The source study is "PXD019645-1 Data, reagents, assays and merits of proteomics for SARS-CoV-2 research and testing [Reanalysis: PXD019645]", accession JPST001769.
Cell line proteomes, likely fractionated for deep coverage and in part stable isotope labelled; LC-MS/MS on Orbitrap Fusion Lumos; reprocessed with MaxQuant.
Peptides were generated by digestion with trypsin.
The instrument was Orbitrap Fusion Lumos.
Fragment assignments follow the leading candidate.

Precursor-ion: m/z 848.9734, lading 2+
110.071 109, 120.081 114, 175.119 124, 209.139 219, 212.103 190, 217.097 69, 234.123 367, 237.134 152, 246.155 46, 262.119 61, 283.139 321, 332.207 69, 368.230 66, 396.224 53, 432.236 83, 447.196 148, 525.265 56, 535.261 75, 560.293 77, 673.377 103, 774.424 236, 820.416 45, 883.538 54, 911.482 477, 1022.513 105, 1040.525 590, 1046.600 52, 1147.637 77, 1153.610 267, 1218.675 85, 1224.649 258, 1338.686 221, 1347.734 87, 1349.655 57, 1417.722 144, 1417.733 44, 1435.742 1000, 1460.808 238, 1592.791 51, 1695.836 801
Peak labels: 110.071 H immonium, 175.119 y1, 209.139 a2, 237.134 b2, 332.207 b3-H2O, 883.538 y8, 1046.600 y9, 1147.637 y10, 1218.675 y11, 1347.734 y12, 1460.808 y13
Proposed sequence: HVLEATYGINIITPR
Certainty: 99%
PTMs: none
Formula: C77H125N21O22
Error: +0.8 ppm
Bonds covered: 7 of 14
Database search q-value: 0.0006
Precursor neutral mass: 1695.932 Da